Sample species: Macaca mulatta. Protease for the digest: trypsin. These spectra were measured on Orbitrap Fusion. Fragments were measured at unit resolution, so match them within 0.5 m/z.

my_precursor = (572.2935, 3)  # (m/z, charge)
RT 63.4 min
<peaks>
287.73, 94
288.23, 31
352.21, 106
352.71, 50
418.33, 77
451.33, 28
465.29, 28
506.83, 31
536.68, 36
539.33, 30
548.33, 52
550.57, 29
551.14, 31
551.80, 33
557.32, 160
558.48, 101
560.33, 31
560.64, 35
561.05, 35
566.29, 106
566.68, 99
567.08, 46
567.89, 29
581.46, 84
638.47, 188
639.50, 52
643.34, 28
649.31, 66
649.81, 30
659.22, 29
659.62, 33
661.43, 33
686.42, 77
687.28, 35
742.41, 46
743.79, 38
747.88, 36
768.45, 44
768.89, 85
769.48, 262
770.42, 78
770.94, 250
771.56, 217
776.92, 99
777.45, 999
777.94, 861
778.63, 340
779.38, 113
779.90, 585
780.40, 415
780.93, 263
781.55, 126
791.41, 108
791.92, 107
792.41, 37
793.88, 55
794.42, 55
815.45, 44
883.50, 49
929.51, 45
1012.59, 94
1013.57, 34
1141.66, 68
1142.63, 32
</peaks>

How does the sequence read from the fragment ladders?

From precursor m/z 572.2935 and charge 3+, the neutral mass comes to 1713.859 Da.

b series read N-terminus first; origin at a proton (1.007):
b1 418.33: +417.32 = L/I with the terminal +304.21
b2 581.46: +163.13 = Y
b3 638.47: +57.01 = G
b4 769.48: +131.01 = M
b5 883.50: +114.02 = N
b6 1012.59: +129.09 = E
b7 1141.66: +129.07 = E
Interval from the last b ion to the full peptide (MH+ less H2O): 555.20 = an unassigned stretch

That gives (tmtpro)-LYGMNEE<555.20>; these steps do not settle the rest. Each L may be isoleucine.

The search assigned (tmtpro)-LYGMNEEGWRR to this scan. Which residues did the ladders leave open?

555.20: GWRR, 555.303 by calculation
Its calculated mass is 1713.858 Da, and the precursor gives 1713.859.

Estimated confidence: 99%
Peaks accounted for: 769.48 b(4) | 770.94 b(10)²⁺ | 638.47 b(3) | 557.32 y(4)-NH3 | 352.21 y(5)²⁺ | 566.68 precursor-H2O³⁺ | 1012.59 b(6) | 287.73 y(4)²⁺ | 581.46 b(2) | 770.42 b(4) iso1 | 418.33 b(1) | 1141.66 b(7) | 649.31 y(10)²⁺ | 639.50 b(3) iso1 | 883.50 b(5) | 1013.57 b(6) iso1 | 1142.63 b(7) iso1 | 506.83 b(6)²⁺ | 539.33 y(8)²⁺